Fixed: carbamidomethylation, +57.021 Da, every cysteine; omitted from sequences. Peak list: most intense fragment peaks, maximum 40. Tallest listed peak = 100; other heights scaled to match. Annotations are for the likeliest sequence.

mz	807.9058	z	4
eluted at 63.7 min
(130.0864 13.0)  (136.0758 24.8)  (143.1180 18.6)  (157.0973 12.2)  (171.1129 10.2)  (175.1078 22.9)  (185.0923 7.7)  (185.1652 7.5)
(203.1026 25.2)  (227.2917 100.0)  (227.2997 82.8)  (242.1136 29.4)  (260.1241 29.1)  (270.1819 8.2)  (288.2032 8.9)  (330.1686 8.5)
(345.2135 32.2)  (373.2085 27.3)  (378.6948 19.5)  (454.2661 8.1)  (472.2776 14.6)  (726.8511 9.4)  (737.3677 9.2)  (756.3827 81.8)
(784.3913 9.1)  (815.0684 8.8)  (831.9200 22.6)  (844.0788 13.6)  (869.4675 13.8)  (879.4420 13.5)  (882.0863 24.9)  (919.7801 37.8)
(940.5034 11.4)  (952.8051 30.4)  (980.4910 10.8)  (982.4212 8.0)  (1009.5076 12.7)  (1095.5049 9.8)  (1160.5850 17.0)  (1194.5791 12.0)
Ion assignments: 756.3827: y6 | 378.6948: y6^2 | 869.4675: y7 +L | 940.5034: y8 +A | 1160.5850: y10 +GY | 726.8511: y12^2 +YE | 831.9200: y14^2 +PI | 882.0863: y24^3 | 919.7801: y25^3 +L | 952.8051: y26^3 +V | 1009.5076: y28^3 +GI | 203.1026: b2 +TT | 260.1241: b3 +G | 373.2085: b4 +I | 472.2776: b5 +V | 185.0923: b2-18 | 242.1136: b3-18 | 454.2661: b5-18 | 175.1078: a2 | 345.2135: a4 | 143.1180: internal GI-28 | 157.0973: internal GV | 171.1129: internal GI | 270.1819: internal GIV | 136.0758: immonium Y
Ranking:
#1 TTGIVLDSGDGVTHNVPIYEGYALP[+15.9949]HAIM[+15.9949]R: outside chance
#2 TTGIVLDSGDGVTHNVPIYEGYALPH[+15.9949]AIM[+15.9949]R: outside chance
Positional isomers that this scan does not fully resolve.
Observed mass: 3227.594 Da

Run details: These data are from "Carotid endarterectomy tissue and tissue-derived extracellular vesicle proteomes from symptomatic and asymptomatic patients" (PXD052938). The sample was taken from Homo sapiens. Proteolytic enzyme: trypsin. The peptide ions were fragmented by HCD; the mass spectrometer was Orbitrap Exploris 480.